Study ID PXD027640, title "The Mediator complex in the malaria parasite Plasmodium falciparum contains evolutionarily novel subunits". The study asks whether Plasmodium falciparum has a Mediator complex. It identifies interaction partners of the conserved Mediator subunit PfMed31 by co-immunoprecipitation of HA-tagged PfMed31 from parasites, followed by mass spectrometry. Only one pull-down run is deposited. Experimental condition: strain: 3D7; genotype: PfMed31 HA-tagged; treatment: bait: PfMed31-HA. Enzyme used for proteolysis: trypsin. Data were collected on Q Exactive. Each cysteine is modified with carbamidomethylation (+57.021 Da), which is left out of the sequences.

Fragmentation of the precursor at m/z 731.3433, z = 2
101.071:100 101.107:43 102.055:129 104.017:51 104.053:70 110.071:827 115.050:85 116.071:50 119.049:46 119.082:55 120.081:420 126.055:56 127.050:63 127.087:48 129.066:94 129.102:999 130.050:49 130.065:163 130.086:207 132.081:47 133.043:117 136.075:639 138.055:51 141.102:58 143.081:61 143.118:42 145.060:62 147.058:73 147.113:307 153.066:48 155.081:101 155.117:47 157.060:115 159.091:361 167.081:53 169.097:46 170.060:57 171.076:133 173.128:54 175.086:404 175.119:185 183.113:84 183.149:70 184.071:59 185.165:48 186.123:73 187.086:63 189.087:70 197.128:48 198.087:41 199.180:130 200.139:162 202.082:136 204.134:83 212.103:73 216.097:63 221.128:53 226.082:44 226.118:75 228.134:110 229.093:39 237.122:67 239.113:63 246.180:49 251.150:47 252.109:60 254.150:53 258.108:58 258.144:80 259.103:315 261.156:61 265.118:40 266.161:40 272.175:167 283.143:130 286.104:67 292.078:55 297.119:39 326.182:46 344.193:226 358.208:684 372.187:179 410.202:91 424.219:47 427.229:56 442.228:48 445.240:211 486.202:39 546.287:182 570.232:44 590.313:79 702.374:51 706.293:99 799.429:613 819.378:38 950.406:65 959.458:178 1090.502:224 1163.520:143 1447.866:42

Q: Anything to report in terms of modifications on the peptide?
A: Negative.

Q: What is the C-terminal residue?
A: Lysine, K.

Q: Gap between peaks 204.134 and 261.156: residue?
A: The step is 57.022; glycine (G) has residue mass 57.021 and matches it.

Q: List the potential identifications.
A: {"GSNIMCPGVTSPGGK": "confident"}

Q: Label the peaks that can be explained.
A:
K immonium: 101.11
M immonium: 104.05
b2-H2O: 127.05
y1-H2O: 129.10
y1-NH3: 130.09
C(cam) immonium: 133.04
b2: 145.06
y1: 147.11
y2-H2O: 186.12
y2: 204.13
int(PGG): 212.10
int(PGV): 254.15
int(GVT): 258.14
b3: 259.10
y3: 261.16
a4: 344.19
y4: 358.21
b4: 372.19
y5-H2O: 427.23
int(PGVTS): 442.23
y5: 445.24
b5-NH3: 486.20
y6: 546.29
y8: 702.37
y9: 799.43
y10: 959.46
y11: 1090.50

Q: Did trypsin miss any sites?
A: No.

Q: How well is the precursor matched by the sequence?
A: Theoretical m/z = 731.3449, thus error = -2.1 ppm.